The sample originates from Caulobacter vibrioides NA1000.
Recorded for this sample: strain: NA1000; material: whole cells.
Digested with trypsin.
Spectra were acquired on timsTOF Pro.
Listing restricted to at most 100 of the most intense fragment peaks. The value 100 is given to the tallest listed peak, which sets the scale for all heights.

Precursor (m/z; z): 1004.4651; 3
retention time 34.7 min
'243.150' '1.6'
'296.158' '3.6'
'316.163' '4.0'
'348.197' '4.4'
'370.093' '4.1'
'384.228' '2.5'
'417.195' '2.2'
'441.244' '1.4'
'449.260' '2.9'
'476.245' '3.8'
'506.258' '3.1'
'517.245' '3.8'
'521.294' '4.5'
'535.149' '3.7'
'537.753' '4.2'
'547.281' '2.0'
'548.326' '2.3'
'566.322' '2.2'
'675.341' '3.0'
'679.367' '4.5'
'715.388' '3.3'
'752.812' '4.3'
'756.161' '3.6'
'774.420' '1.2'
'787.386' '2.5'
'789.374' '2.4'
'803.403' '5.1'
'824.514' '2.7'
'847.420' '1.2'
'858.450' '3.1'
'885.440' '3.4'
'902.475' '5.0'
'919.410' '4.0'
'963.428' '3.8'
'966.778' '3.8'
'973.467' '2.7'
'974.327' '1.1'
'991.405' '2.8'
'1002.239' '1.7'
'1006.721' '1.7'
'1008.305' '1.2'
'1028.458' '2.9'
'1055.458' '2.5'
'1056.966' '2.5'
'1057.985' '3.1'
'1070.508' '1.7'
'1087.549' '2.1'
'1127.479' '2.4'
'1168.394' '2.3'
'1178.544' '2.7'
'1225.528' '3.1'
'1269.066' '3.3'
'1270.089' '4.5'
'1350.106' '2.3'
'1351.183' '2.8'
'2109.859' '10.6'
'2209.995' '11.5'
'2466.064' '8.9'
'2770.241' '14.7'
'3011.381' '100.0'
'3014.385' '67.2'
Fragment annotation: 296.158 = b3-NH3; 476.245 = b4; 506.258 = y6; 537.753 = y11++; 547.281 = b5; 675.341 = b6; 803.403 = b7; 885.440 = b8-NH3; 902.475 = b8; 919.410 = y18++; 973.467 = y10; 1055.458 = y21++; 1070.508 = b10-NH3; 1087.549 = b10; 1350.106 = y26++; 2770.241 = y27; 3011.381 = prec
Best match: LQAYAQQVGQSVFGDNC(+57.02)ATC(+57.02)HGIGGTGSK, 0.90
Formula: C125H195N39O44S2; Mass error: +2.4 ppm; Bonds covered: 12 of 28; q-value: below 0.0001; Protein: Cbb3-type cytochrome c oxidase subunit (ccoP, A0A0H3C806); Residues: 105-133; Neutral mass: 3010.373 Da